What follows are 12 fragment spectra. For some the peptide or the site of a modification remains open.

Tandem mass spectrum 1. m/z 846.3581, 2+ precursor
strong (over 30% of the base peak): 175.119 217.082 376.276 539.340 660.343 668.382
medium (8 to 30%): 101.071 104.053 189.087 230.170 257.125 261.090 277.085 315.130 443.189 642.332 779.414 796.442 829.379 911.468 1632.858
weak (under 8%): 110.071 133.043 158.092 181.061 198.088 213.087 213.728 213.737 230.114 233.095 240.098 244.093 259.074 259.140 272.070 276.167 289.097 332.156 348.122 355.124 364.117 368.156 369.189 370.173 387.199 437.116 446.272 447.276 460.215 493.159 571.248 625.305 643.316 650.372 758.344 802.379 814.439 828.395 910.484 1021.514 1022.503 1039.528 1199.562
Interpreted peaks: nothing assigned
Peptide: no peptide assigned
Precursor neutral mass: 1690.702 Da

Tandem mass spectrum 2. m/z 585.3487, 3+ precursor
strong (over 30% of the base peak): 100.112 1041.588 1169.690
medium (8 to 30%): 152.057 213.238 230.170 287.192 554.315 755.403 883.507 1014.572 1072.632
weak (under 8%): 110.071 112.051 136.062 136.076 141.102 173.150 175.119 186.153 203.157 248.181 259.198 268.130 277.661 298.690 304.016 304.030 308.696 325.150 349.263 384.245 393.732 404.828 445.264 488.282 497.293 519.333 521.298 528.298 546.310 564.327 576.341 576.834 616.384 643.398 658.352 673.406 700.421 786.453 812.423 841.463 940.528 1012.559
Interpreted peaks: nothing assigned
Peptide: none found
Precursor neutral mass: 1753.024 Da

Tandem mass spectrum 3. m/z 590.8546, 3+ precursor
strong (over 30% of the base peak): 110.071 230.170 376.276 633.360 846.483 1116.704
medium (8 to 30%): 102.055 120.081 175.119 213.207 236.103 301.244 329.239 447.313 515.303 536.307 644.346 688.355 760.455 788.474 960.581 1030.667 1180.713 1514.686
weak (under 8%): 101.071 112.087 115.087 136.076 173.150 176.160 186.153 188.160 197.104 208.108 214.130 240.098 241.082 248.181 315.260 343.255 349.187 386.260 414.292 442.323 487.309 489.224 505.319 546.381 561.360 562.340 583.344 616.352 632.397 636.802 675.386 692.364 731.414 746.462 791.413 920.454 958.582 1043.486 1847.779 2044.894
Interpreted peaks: nothing assigned
Peptide: no reliable match
Precursor neutral mass: 1769.542 Da

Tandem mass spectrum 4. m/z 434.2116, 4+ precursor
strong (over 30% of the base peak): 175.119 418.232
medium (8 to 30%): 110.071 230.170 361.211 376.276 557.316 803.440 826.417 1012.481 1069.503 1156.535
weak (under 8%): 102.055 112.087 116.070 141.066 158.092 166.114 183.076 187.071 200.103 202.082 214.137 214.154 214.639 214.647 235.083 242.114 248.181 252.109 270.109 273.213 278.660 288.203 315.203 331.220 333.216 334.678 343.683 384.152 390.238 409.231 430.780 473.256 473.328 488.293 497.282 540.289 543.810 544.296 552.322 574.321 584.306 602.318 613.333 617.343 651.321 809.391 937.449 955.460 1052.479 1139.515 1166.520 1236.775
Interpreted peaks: nothing assigned
Peptide: not identified
Precursor neutral mass: 1732.817 Da

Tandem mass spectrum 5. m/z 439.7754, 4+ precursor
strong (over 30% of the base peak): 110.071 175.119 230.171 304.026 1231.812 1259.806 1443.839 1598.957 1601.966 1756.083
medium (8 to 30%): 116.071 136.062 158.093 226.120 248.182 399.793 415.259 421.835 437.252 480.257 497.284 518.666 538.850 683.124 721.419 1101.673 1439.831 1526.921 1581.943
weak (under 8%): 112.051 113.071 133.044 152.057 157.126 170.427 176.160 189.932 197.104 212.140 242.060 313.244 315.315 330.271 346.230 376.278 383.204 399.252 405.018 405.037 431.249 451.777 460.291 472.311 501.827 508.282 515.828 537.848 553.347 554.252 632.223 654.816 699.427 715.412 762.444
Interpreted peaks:
- 175.119: y1
- 497.284: y4
- 431.249: b3
- 451.777: b6++
- 1259.806: b7
- 158.093: y1-NH3
- 383.204: y3-NH3
- 480.257: y4-NH3
- 346.230: a2
- 1231.812: a7
- 1756.083: parent
- 472.311: internal GK[TMT6plex]G
- 230.171: intact tag
Peptide: [TMT6plex]-GSGK[TMT6plex]GGK[TMT6plex]PPQR (70%)
Precursor neutral mass: 1755.072 Da

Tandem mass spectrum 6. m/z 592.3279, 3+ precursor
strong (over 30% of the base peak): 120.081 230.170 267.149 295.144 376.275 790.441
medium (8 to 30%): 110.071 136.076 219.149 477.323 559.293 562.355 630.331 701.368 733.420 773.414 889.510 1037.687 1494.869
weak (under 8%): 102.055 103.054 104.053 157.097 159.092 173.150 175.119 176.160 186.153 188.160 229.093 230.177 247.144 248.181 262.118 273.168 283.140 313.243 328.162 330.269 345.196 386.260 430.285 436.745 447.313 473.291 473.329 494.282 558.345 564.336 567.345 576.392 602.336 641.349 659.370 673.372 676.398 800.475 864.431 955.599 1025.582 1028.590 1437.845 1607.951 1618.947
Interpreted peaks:
- 376.275: y1
- 576.392: y3
- 473.291: y7++
- 630.331: b5
- 701.368: b6
- 102.055: Imm-E
- 230.170: intact tag
Peptide: [TMT6plex]-GSQAGAEGQPSTVK[TMT6plex] (25%)
Precursor neutral mass: 1773.962 Da

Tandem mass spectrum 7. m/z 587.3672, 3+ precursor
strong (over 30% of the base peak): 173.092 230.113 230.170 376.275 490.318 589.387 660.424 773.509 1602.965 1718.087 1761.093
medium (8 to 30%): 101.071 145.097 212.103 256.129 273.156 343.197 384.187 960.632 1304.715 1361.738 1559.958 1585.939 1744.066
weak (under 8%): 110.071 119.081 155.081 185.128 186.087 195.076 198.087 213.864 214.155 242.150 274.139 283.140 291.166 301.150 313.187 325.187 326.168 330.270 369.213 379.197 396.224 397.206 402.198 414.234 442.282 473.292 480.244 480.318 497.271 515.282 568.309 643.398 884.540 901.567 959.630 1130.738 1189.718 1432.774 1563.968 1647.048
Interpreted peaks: nothing assigned
Peptide: not identified
Precursor neutral mass: 1759.080 Da

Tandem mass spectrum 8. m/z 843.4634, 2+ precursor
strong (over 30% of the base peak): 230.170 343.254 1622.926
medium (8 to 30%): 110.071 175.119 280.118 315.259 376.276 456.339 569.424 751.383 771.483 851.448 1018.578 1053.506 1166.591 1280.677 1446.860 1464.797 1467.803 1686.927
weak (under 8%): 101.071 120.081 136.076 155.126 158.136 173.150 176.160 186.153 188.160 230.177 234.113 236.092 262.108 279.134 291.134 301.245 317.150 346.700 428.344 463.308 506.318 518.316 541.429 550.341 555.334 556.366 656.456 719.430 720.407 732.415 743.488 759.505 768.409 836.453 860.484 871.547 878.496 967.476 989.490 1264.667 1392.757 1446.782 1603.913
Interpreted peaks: nothing assigned
Peptide: no peptide assigned
Precursor neutral mass: 1684.912 Da

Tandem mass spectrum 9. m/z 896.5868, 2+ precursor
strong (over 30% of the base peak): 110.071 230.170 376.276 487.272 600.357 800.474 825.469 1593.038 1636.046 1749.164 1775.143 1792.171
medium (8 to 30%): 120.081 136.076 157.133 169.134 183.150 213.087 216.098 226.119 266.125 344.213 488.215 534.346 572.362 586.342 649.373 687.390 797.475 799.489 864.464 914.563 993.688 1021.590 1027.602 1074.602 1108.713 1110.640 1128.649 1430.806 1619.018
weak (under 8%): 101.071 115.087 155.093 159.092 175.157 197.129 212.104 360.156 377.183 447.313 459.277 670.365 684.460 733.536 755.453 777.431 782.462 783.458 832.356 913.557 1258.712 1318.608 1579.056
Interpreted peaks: nothing assigned
Peptide: no peptide assigned
Precursor neutral mass: 1791.159 Da

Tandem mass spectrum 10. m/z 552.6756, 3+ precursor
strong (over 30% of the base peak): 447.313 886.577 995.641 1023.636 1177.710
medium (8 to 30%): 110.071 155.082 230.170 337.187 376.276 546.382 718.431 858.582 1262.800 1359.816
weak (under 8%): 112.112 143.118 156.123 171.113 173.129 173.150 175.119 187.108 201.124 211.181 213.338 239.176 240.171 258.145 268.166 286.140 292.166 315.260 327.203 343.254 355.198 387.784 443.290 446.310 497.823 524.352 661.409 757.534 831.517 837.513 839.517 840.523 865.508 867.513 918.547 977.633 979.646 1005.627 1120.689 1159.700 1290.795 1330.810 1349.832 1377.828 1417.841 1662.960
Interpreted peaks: nothing assigned
Peptide: unassigned
Precursor neutral mass: 1655.005 Da

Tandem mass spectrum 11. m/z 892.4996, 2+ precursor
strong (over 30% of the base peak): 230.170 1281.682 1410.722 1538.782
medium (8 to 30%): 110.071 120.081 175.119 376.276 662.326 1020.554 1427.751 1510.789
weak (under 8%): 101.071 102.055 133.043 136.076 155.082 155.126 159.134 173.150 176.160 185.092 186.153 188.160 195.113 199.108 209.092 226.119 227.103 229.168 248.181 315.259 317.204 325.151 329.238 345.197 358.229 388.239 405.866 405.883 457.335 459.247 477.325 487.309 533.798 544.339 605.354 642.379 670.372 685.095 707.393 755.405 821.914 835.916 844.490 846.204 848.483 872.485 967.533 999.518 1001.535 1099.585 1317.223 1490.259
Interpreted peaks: nothing assigned
Peptide: unassigned
Precursor neutral mass: 1782.985 Da

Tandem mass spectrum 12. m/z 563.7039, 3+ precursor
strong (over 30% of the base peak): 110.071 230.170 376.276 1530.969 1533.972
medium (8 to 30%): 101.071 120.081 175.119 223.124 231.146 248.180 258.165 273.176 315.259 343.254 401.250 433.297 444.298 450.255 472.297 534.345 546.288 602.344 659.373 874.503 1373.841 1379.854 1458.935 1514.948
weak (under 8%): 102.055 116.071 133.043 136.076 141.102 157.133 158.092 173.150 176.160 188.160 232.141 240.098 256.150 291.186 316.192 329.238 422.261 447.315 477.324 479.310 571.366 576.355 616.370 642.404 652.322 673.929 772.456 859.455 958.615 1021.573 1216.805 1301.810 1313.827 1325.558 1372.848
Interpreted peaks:
- 376.276: y1
- 447.315: y2
- 673.929: y8++
- 343.254: b1
- 571.366: b3
- 642.404: b4
- 1313.827: b8
- 315.259: a1
- 230.170: intact tag
Peptide: [TMT6plex]-LLDASK[TMT6plex]RAK[TMT6plex] (70%)
Precursor neutral mass: 1688.090 Da

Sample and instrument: Species of origin: Homo sapiens. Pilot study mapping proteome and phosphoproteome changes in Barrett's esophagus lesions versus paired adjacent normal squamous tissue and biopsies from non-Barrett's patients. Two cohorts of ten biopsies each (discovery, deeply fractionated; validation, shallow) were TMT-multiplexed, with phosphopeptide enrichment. Biopsies lysed in 8 M urea, homogenized, reduced/alkylated, trypsin digested, TMT-11plex labelled and pooled; offline reverse-phase fractionation (discovery cohort); TiO2 phosphopeptide enrichment; Easy nLC 1200 nanoflow LC on Q Exactive HF-X, HCD; MaxQuant search. Proteins were subjected to digestion with trypsin. Mass spectrometer: Q Exactive HF-X. Where isotope peaks gave a fragment's charge, it was converted to its singly charged m/z.